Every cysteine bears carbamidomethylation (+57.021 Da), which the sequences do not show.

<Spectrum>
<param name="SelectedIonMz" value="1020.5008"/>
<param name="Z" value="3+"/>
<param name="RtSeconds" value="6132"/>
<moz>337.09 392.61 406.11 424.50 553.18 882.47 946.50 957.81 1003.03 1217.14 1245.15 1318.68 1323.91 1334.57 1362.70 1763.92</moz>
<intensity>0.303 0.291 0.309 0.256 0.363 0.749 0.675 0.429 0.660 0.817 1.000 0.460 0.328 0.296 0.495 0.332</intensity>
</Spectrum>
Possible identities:
  [+42.0106]-M[+15.9949]M[+15.9949]SFGGADALLGAPFAPLHGGGSLHYALAR | 60%
Neutral mass: 3058.481 Da
What each peak is: 1245.15 [y26 2+], 882.47 [y17 2+], 946.50 [y19 2+], 1003.03 [y20 2+], 1318.68 [y27 2+], 553.18 [b4-H2O], 1763.92 [y17], 406.11 [b3-H2O], 337.09 [b2]

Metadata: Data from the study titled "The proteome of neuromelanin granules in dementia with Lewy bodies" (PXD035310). Species: Homo sapiens. The sample was digested using trypsin. These are HCD spectra acquired on Orbitrap Fusion Lumos.